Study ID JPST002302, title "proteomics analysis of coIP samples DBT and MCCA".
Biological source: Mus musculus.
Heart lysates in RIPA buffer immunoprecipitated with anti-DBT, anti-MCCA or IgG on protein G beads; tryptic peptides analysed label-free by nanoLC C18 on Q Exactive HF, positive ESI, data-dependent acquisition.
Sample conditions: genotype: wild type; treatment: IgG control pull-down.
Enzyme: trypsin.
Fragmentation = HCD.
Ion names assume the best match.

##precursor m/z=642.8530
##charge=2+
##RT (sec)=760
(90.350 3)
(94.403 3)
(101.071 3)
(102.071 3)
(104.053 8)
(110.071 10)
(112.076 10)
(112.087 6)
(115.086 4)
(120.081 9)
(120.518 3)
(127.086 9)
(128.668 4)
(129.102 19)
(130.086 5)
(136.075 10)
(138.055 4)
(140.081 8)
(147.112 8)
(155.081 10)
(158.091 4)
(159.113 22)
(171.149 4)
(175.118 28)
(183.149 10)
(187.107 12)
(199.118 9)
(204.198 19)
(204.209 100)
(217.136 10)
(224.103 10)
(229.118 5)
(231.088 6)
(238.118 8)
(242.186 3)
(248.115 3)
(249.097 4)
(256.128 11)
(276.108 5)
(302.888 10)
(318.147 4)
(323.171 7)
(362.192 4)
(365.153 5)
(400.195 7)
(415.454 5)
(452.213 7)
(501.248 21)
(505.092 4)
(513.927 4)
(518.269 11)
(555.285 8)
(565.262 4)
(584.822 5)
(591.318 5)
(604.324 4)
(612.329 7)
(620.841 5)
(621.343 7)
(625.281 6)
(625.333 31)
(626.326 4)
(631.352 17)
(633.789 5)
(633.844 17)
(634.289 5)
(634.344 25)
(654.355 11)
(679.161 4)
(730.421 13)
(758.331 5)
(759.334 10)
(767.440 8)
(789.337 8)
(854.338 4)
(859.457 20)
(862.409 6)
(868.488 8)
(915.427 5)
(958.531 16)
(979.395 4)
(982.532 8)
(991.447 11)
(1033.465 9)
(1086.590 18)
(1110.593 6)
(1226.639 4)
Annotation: 175.118 (y1), 518.269 (y4), 631.352 (y5), 730.421 (y6), 859.457 (y7), 958.531 (y8), 1086.590 (y9), 199.118 (b1), 555.285 (b4), 654.355 (b5), 767.440 (b6), 868.488 (b7), 982.532 (b8), 1110.593 (b9), 158.091 (y1-NH3), 400.195 (y3-NH3), 633.844 (precursor-H2O++), 634.344 (precursor-NH3++), 101.071 (Imm-Q), 112.087 (Imm-R-NH3)
Candidate: (+42.01)-RQVEVLTNQR
Reliability: good, 85%
Theoretical neutral mass: 1283.6946 Da; Precursor error: -2.5 ppm; Intensity explained: 29%; Bonds covered: 9 of 9; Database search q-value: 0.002; Protein match: Desmin (Des, P31001); Protein's organism: Mus musculus; Neutral mass: 1283.691 Da; Residues whose order the peaks leave open: none